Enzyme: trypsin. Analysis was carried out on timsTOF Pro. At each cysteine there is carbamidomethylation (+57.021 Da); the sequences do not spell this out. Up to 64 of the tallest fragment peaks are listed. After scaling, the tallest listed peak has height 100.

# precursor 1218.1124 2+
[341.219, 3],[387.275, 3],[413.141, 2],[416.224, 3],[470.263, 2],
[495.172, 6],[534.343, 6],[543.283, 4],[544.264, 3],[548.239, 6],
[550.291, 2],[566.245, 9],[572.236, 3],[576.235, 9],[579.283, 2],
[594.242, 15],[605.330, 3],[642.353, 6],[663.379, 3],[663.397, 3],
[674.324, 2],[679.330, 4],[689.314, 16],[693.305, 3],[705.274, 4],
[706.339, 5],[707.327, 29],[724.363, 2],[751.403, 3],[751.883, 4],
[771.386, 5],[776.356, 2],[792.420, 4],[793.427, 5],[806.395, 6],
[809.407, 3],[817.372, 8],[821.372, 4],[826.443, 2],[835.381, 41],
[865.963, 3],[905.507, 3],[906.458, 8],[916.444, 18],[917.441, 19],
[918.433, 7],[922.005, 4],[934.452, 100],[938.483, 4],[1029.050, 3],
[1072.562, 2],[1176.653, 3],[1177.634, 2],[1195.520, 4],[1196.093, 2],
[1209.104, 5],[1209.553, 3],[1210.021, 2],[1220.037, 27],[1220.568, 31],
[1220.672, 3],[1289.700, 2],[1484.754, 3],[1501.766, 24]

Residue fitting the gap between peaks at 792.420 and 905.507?
The separation is 113.087, consistent with leucine or isoleucine (L/I) at residue mass 113.084.

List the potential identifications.
EYSDVLQVPDNGNVLEEFVIR, 0.99

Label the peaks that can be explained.
387.275 y3 +VIR, 534.343 y4 +F, 663.379 y5 +E, 792.420 y6 +E, 905.507 y7 +L, 1289.700 y11, 1501.766 y13 +PD, 495.172 b4, 594.242 b5 +V, 707.327 b6 +L, 835.381 b7 +Q, 934.452 b8 +V, 1484.754 y13-NH3, 576.235 b5-H2O, 689.314 b6-H2O, 817.372 b7-H2O, 916.444 b8-H2O, 917.441 b8-NH3, 566.245 a5, 679.330 a6, 906.458 a8, 1209.104 prec-H2O²⁺, 341.219 internal VLQ

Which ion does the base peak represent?
m/z: 934.452 | Ion: b8 | Description: the first 8 residues (EYSDVLQV), charge 1+